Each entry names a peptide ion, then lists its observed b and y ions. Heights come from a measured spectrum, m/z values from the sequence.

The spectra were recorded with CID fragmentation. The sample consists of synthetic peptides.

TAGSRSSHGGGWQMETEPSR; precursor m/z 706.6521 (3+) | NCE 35
m_z=635.290, rel_int=100.0, id=b13^2
m_z=849.377, rel_int=63.0, id=y7
m_z=589.294, rel_int=38.0, id=y5
m_z=880.376, rel_int=37.0, id=b17^2
m_z=977.436, rel_int=32.0, id=y8
m_z=359.204, rel_int=31.0, id=y3
m_z=571.260, rel_int=31.0, id=b12^2
m_z=784.370, rel_int=29.0, id=b8
m_z=973.432, rel_int=29.0, id=y18^2
m_z=718.337, rel_int=28.0, id=y6
m_z=765.331, rel_int=22.0, id=b15^2
m_z=478.221, rel_int=14.0, id=b11^2
m_z=560.279, rel_int=14.0, id=b6
m_z=488.246, rel_int=11.0, id=y4
m_z=647.311, rel_int=11.0, id=b7
m_z=944.921, rel_int=10.0, id=y17^2
m_z=955.434, rel_int=10.0, id=b11
m_z=1141.513, rel_int=8.0, id=b12
m_z=392.688, rel_int=7.0, id=b8^2
m_z=449.710, rel_int=7.0, id=b10^2
m_z=667.793, rel_int=7.0, id=y12^2
m_z=841.391, rel_int=7.0, id=b9
m_z=421.199, rel_int=6.0, id=b9^2
m_z=815.855, rel_int=6.0, id=b16^2
m_z=823.355, rel_int=6.0, id=y15^2
m_z=972.419, rel_int=6.0, id=b19^2
m_z=473.247, rel_int=5.0, id=b5
m_z=610.772, rel_int=5.0, id=y10^2
m_z=639.283, rel_int=5.0, id=y11^2
m_z=700.810, rel_int=5.0, id=b14^2
m_z=736.323, rel_int=5.0, id=y13^2
m_z=898.413, rel_int=5.0, id=b10
m_z=1220.536, rel_int=5.0, id=y10
m_z=1334.579, rel_int=5.0, id=y12
m_z=489.221, rel_int=4.0, id=y8^2
m_z=582.261, rel_int=4.0, id=y9^2
m_z=779.839, rel_int=4.0, id=y14^2
m_z=901.405, rel_int=4.0, id=y16^2
m_z=1163.515, rel_int=4.0, id=y9
m_z=1008.951, rel_int=3.0, id=y19^2
m_z=1277.558, rel_int=3.0, id=y11
m_z=244.627, rel_int=2.0, id=y4^2
m_z=425.192, rel_int=2.0, id=y7^2
m_z=1269.572, rel_int=2.0, id=b13
m_z=324.159, rel_int=1.0, id=b7^2

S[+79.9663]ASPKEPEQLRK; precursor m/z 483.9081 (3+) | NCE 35
m_z=385.730, rel_int=100.0, id=y6^2
m_z=562.825, rel_int=68.0, id=y9^2
m_z=606.341, rel_int=40.0, id=y10^2
m_z=272.682, rel_int=21.0, id=y4^2
m_z=680.265, rel_int=18.0, id=b6
m_z=544.357, rel_int=15.0, id=y4
m_z=416.298, rel_int=14.0, id=y3
m_z=239.043, rel_int=7.0, id=b2
m_z=326.075, rel_int=5.0, id=b3
m_z=514.298, rel_int=5.0, id=y8^2
m_z=652.306, rel_int=5.0, id=b11^2
m_z=303.214, rel_int=4.0, id=y2
m_z=340.636, rel_int=4.0, id=b6^2
m_z=453.684, rel_int=4.0, id=b8^2
m_z=673.399, rel_int=3.0, id=y5
m_z=770.452, rel_int=3.0, id=y6
m_z=906.360, rel_int=3.0, id=b8
m_z=337.203, rel_int=2.0, id=y5^2
m_z=147.113, rel_int=1.0, id=y1
m_z=551.223, rel_int=1.0, id=b5
m_z=574.255, rel_int=1.0, id=b10^2
m_z=641.859, rel_int=1.0, id=y11^2
m_z=899.495, rel_int=1.0, id=y7

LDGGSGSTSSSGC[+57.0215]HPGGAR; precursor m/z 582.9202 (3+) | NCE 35
m_z=759.821, rel_int=100.0, id=y17^2
m_z=659.284, rel_int=45.0, id=y14^2
m_z=817.335, rel_int=42.0, id=y18^2
m_z=574.247, rel_int=28.0, id=b7
m_z=702.800, rel_int=27.0, id=y15^2
m_z=630.773, rel_int=18.0, id=y13^2
m_z=536.733, rel_int=17.0, id=y11^2
m_z=731.310, rel_int=15.0, id=y16^2
m_z=493.217, rel_int=11.0, id=y10^2
m_z=457.252, rel_int=10.0, id=y5
m_z=229.118, rel_int=9.0, id=b2
m_z=449.701, rel_int=5.0, id=y9^2
m_z=587.257, rel_int=5.0, id=y12^2
m_z=694.281, rel_int=5.0, id=b15^2
m_z=487.215, rel_int=4.0, id=b6
m_z=297.659, rel_int=3.0, id=y6^2
m_z=406.185, rel_int=3.0, id=y8^2
m_z=286.140, rel_int=2.0, id=b3
m_z=343.161, rel_int=2.0, id=b4
m_z=430.193, rel_int=2.0, id=b5
m_z=594.311, rel_int=2.0, id=y6
m_z=645.754, rel_int=2.0, id=b14^2
m_z=246.156, rel_int=1.0, id=y2
m_z=722.792, rel_int=1.0, id=b16^2
m_z=762.326, rel_int=1.0, id=b9
m_z=786.821, rel_int=1.0, id=b18^2

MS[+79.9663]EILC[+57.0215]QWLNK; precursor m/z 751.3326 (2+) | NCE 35
m_z=848.408, rel_int=100.0, id=y6
m_z=961.492, rel_int=91.0, id=y7
m_z=688.378, rel_int=59.0, id=y5
m_z=560.319, rel_int=53.0, id=y4
m_z=261.156, rel_int=41.0, id=y2
m_z=541.173, rel_int=35.0, id=b4
m_z=374.240, rel_int=29.0, id=y3
m_z=602.313, rel_int=19.0, id=y9^2
m_z=654.257, rel_int=16.0, id=b5
m_z=1074.576, rel_int=16.0, id=y8
m_z=942.346, rel_int=13.0, id=b7
m_z=1128.425, rel_int=12.0, id=b8
m_z=481.250, rel_int=10.0, id=y7^2
m_z=685.812, rel_int=10.0, id=y10^2
m_z=1355.552, rel_int=10.0, id=b10
m_z=424.708, rel_int=9.0, id=y6^2
m_z=1241.509, rel_int=6.0, id=b9
m_z=428.089, rel_int=5.0, id=b3
m_z=814.287, rel_int=5.0, id=b6
m_z=1203.619, rel_int=5.0, id=y9
m_z=299.046, rel_int=3.0, id=b2
m_z=1370.617, rel_int=1.0, id=y10

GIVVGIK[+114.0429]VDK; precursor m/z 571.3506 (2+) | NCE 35
m_z=773.452, rel_int=100.0, id=y6
m_z=486.298, rel_int=63.0, id=y8^2
m_z=872.520, rel_int=52.0, id=y7
m_z=270.181, rel_int=40.0, id=b3
m_z=603.346, rel_int=22.0, id=y4
m_z=716.430, rel_int=19.0, id=y5
m_z=369.250, rel_int=17.0, id=b4
m_z=436.764, rel_int=17.0, id=y7^2
m_z=539.355, rel_int=13.0, id=b6
m_z=971.588, rel_int=12.0, id=y8
m_z=361.208, rel_int=11.0, id=y3
m_z=995.588, rel_int=9.0, id=b9
m_z=426.271, rel_int=8.0, id=b5
m_z=781.493, rel_int=8.0, id=b7
m_z=880.561, rel_int=8.0, id=b8
m_z=171.113, rel_int=7.0, id=b2
m_z=262.140, rel_int=6.0, id=y2
m_z=542.840, rel_int=6.0, id=y9^2

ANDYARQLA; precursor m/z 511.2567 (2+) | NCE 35
m_z=466.733, rel_int=100.0, id=b8^2
m_z=558.336, rel_int=19.0, id=y5
m_z=721.399, rel_int=16.0, id=y6
m_z=836.426, rel_int=14.0, id=y7
m_z=487.299, rel_int=12.0, id=y4
m_z=819.374, rel_int=12.0, id=b7
m_z=301.114, rel_int=7.0, id=b3
m_z=410.191, rel_int=7.0, id=b7^2
m_z=464.178, rel_int=7.0, id=b4
m_z=475.738, rel_int=7.0, id=y8^2
m_z=691.316, rel_int=6.0, id=b6
m_z=186.087, rel_int=4.0, id=b2
m_z=203.139, rel_int=3.0, id=y2
m_z=418.717, rel_int=3.0, id=y7^2
m_z=535.215, rel_int=3.0, id=b5
m_z=331.198, rel_int=2.0, id=y3
m_z=932.458, rel_int=1.0, id=b8

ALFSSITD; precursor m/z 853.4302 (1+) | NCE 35
m_z=619.345, rel_int=100.0, id=b6
m_z=720.393, rel_int=57.0, id=b7
m_z=669.309, rel_int=23.0, id=y6
m_z=506.261, rel_int=18.0, id=b5
m_z=419.229, rel_int=11.0, id=b4
m_z=522.241, rel_int=11.0, id=y5
m_z=435.209, rel_int=6.0, id=y4
m_z=348.177, rel_int=5.0, id=y3
m_z=332.197, rel_int=4.0, id=b3
m_z=782.393, rel_int=4.0, id=y7

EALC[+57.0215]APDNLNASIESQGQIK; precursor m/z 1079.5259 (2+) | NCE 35
m_z=1613.813, rel_int=100.0, id=y15
m_z=989.526, rel_int=50.0, id=y9
m_z=789.410, rel_int=43.0, id=y7
m_z=1174.606, rel_int=42.0, id=y11
m_z=922.944, rel_int=41.0, id=y17^2
m_z=979.486, rel_int=32.0, id=y18^2
m_z=842.929, rel_int=29.0, id=y16^2
m_z=660.367, rel_int=28.0, id=y6
m_z=807.410, rel_int=25.0, id=y15^2
m_z=1060.563, rel_int=24.0, id=y10
m_z=1684.850, rel_int=18.0, id=y16
m_z=902.494, rel_int=17.0, id=y8
m_z=1169.526, rel_int=14.0, id=b11
m_z=1287.690, rel_int=13.0, id=y12
m_z=1401.733, rel_int=13.0, id=y13
m_z=545.239, rel_int=12.0, id=b5
m_z=984.445, rel_int=12.0, id=b9
m_z=1498.684, rel_int=10.0, id=b14
m_z=445.277, rel_int=9.0, id=y4
m_z=1369.642, rel_int=9.0, id=b13
m_z=1516.760, rel_int=5.0, id=y14
m_z=573.336, rel_int=4.0, id=y5
m_z=1098.488, rel_int=4.0, id=b10
m_z=1256.558, rel_int=4.0, id=b12
m_z=1713.775, rel_int=4.0, id=b16
m_z=757.319, rel_int=3.0, id=b7
m_z=871.361, rel_int=3.0, id=b8
m_z=1585.716, rel_int=3.0, id=b15
m_z=474.202, rel_int=2.0, id=b4
m_z=1898.855, rel_int=2.0, id=b18
m_z=1844.881, rel_int=1.0, id=y17

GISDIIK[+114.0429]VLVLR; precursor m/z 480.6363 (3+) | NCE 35
m_z=635.398, rel_int=100.0, id=y10^2
m_z=387.271, rel_int=81.0, id=y3
m_z=500.355, rel_int=42.0, id=y4
m_z=599.424, rel_int=41.0, id=y5
m_z=421.285, rel_int=32.0, id=y6^2
m_z=527.319, rel_int=21.0, id=b9^2
m_z=470.777, rel_int=20.0, id=b8^2
m_z=288.203, rel_int=18.0, id=y2
m_z=576.853, rel_int=10.0, id=b10^2
m_z=940.546, rel_int=9.0, id=b8
m_z=250.681, rel_int=7.0, id=y4^2
m_z=633.395, rel_int=7.0, id=b11^2
m_z=171.113, rel_int=6.0, id=b2
m_z=300.216, rel_int=6.0, id=y5^2
m_z=591.882, rel_int=6.0, id=y9^2
m_z=841.562, rel_int=6.0, id=y6
m_z=175.119, rel_int=4.0, id=y1
m_z=486.256, rel_int=3.0, id=b5
m_z=534.369, rel_int=3.0, id=y8^2
m_z=373.172, rel_int=2.0, id=b4
m_z=258.145, rel_int=1.0, id=b3

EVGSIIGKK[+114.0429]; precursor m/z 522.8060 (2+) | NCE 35
m_z=446.272, rel_int=100.0, id=y3
m_z=559.356, rel_int=88.0, id=y4
m_z=816.494, rel_int=31.0, id=y7
m_z=672.440, rel_int=25.0, id=y5
m_z=486.256, rel_int=14.0, id=b5
m_z=261.156, rel_int=13.0, id=y1
m_z=599.340, rel_int=13.0, id=b6
m_z=336.724, rel_int=12.0, id=y5^2
m_z=408.751, rel_int=9.0, id=y7^2
m_z=389.251, rel_int=8.0, id=y2
m_z=229.118, rel_int=7.0, id=b2
m_z=458.285, rel_int=6.0, id=y8^2
m_z=784.456, rel_int=6.0, id=b8
m_z=759.472, rel_int=5.0, id=y6
m_z=373.172, rel_int=4.0, id=b4
m_z=286.140, rel_int=1.0, id=b3
m_z=380.240, rel_int=1.0, id=y6^2
m_z=656.361, rel_int=1.0, id=b7